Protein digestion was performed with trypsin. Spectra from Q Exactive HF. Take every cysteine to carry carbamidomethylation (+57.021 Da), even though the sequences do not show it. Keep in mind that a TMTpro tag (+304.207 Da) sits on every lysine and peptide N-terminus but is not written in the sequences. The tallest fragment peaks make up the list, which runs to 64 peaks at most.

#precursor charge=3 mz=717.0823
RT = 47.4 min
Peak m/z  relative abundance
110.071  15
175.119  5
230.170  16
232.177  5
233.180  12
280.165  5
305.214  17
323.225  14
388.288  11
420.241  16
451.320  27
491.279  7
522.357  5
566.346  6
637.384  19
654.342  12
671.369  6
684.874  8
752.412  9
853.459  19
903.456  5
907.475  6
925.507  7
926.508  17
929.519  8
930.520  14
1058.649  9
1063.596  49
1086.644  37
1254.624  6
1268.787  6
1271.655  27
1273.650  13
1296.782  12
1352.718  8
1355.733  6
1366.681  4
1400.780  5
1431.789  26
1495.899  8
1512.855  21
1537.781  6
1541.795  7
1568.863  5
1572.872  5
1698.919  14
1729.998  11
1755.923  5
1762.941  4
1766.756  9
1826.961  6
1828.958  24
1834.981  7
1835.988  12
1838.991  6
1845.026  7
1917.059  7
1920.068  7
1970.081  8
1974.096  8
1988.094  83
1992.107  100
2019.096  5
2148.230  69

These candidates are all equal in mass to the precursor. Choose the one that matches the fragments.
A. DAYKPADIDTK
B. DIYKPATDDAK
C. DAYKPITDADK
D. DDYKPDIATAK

Select C (DAYKPITDADK). b and y ions matched to peaks: 9 for A, 10 for B, 15 for C and 5 for D.

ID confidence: almost certain, 99%
Assigned peaks:
1063.596 y7
1086.644 b4
451.320 y1
1512.855 b8
853.459 y5
637.384 y3
305.214 whole tag
420.241 b1
1698.919 b10
1296.782 b6
654.342 b3
1729.998 y10
752.412 y4
1058.649 a4
1495.899 y8
491.279 b2
566.346 y2
1268.787 a6